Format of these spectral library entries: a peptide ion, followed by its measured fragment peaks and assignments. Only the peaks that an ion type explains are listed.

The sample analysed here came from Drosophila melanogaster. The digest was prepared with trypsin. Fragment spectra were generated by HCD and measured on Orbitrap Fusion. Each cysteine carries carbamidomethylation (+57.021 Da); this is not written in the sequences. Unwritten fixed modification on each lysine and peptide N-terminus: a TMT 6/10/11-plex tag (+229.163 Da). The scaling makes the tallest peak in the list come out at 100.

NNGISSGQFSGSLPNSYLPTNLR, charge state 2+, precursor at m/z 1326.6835
112.087,6 [R-NH3 immonium];
158.092,9 [y(1)-NH3];
175.119,49 [y(1)];
212.103,11 [internal PN];
228.134,7 [internal NL];
230.170,100 [whole tag];
271.177,5 [y(2)-NH3];
281.124,6 [internal PNS-H2O];
288.203,14 [y(2)];
295.139,8 [internal PTN-H2O];
299.135,16 [internal PNS];
313.150,16 [internal PTN];
316.218,20 [a(1)];
344.213,54 [b(1)];
385.219,14 [y(3)-NH3];
402.246,14 [y(3)];
426.234,11 [internal LPTN];
430.261,21 [a(2)];
458.256,41 [b(2)];
462.197,16 [internal PNSY];
487.283,14 [a(3)];
503.293,10 [y(4)];
515.277,88 [b(3)];
575.282,7 [internal PNSYL];
583.316,31 [y(5)-NH3];
600.346,71 [y(5)];
628.361,69 [b(4)];
696.402,6 [y(6)-NH3];
713.429,22 [y(6)];
715.394,35 [b(5)];
774.430,11 [a(6)];
784.414,8 [b(6)-H2O];
802.426,19 [b(6)];
859.446,20 [b(7)];
959.507,15 [a(8)];
963.525,14 [y(8)];
970.479,7 [b(8)-NH3];
987.504,35 [b(8)];
1106.575,6 [a(9)];
1117.554,6 [b(9)-NH3];
1134.575,19 [b(9)];
1157.589,6 [y(10)-NH3];
1174.622,76 [y(10)];
1221.602,7 [b(10)];
1278.621,11 [b(11)];
1287.706,14 [y(11)];
1288.703,15 [y(11) isotope];
1318.178,19 [p-NH3++];
1318.671,44 [p-NH3++ isotope];
1337.661,9 [a(12)];
1347.646,9 [b(12)-H2O];
1348.644,14 [b(12)-NH3];
1365.654,26 [b(12)];
1366.663,27 [b(12) isotope];
1374.732,10 [y(12)];
1375.739,13 [y(12) isotope];
1431.754,15 [y(13)];
1432.754,19 [y(13) isotope];
1450.745,10 [a(13)];
1451.753,13 [a(13) isotope];
1461.724,12 [b(13)-NH3];
1478.745,21 [b(13)];
1479.740,24 [b(13) isotope];
1518.788,16 [y(14)];
1519.794,22 [y(14) isotope];
1665.848,7 [y(15)];
1793.916,6 [y(16)];
1850.933,8 [y(17)];
1937.971,6 [y(18)];
1938.962,14 [y(18) isotope];
2007.978,8 [y(19)-NH3];
2025.004,11 [y(19)]
Match probability: 99%